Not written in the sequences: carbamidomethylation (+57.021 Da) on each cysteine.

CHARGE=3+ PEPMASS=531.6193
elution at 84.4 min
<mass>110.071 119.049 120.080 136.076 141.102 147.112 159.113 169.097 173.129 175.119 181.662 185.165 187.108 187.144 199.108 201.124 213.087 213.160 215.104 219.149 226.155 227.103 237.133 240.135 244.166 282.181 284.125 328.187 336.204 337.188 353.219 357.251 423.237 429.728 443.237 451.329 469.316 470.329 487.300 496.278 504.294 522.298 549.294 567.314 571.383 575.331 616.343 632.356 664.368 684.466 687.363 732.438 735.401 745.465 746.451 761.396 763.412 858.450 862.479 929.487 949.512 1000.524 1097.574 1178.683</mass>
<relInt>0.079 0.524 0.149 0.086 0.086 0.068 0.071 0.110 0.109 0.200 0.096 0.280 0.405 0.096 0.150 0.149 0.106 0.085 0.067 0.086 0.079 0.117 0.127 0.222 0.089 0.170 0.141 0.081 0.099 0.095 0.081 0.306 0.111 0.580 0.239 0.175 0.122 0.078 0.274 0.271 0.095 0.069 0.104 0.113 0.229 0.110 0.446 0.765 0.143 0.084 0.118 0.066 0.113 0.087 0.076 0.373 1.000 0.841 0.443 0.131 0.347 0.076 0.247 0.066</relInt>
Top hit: LVDPAPAAPEGPW(+3.99)LR 0.85
Molecular formula: C73H113N19O21 | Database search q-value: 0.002 | From protein: Long-chain-fatty-acid--AMP ligase FadD26 (fadD26, P9WQ43) | Location: 431-445 | Species: Mycobacterium tuberculosis | Measured neutral mass: 1591.836 Da | Order not shown by the fragments: L1-V2, P4-A5, P12-L14
Peak identities:
m/z 175.12: y1
m/z 575.33: y4
m/z 632.36: y5
m/z 761.40: y6
m/z 858.45: y7
m/z 429.73: y7^2+
m/z 929.49: y8
m/z 1000.52: y9
m/z 1097.57: y10
m/z 549.29: y10^2+
m/z 213.16: b2
m/z 328.19: b3
m/z 496.28: b5
m/z 664.37: b7
m/z 735.40: b8
m/z 185.17: a2
m/z 240.14: int(APA)
m/z 284.13: int(DPA)
m/z 337.19: int(PAPA)

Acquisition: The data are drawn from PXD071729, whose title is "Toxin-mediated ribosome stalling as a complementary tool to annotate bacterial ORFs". Biological source: Mycobacterium tuberculosis H37Rv. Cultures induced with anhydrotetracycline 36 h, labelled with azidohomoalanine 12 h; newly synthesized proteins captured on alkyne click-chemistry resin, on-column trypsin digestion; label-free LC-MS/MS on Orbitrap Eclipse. enzyme=trypsin. Instrument used: Orbitrap Eclipse.